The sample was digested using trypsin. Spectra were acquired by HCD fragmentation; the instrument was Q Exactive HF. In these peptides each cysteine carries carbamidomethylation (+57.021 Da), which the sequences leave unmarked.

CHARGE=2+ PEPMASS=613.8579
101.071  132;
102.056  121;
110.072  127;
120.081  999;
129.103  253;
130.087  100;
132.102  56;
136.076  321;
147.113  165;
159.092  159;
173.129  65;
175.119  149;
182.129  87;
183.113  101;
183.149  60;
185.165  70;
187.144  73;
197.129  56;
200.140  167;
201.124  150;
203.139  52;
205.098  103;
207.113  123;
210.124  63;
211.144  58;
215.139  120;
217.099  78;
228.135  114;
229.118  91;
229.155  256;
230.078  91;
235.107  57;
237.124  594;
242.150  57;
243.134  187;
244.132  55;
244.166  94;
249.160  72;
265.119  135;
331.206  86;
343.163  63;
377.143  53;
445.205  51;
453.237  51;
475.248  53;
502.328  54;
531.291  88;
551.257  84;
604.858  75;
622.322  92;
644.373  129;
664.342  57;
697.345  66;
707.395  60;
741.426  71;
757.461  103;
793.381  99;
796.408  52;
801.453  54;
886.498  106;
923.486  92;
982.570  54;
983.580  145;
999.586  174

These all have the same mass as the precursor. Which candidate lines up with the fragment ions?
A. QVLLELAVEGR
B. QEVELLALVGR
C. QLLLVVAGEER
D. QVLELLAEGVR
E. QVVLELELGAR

QVLELLAEGVR (D). b and y ions that find a matching peak: 6 for A, 2 for B, 2 for C, 8 for D and 3 for E.

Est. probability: 99%
Annotation: 101.071 a(1) | 102.056 imm. E | 175.119 y(1) | 200.140 a(2) | 210.124 b(2)-H2O | 228.135 b(2) | 331.206 y(3) | 453.237 b(4)-NH3 | 531.291 y(5) | 604.858 precursor-H2O²⁺ | 644.373 y(6) | 757.461 y(7) | 886.498 y(8) | 982.570 y(9)-NH3 | 999.586 y(9)